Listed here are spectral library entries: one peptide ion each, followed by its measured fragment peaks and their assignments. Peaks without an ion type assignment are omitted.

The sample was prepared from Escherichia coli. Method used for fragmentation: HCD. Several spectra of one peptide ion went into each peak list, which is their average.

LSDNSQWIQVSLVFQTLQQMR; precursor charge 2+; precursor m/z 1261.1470
175.119 / 68 = y1+
228.134 / 28 = int QV
562.277 / 23 = y4+
814.334 / 15 = b7-NH3+
904.461 / 24 = y7+
927.429 / 20 = b8-NH3+
1051.539 / 65 = y8+
1150.591 / 42 = y9+
1171.589 / 20 = b10+
1263.671 / 30 = y10+
1350.724 / 100 = y11+
1449.788 / 45 = y12+
1450.774 / 36 = y12+ isotope
1577.839 / 87 = y13+
1690.895 / 37 = y14+
Certainty: very strong, 99%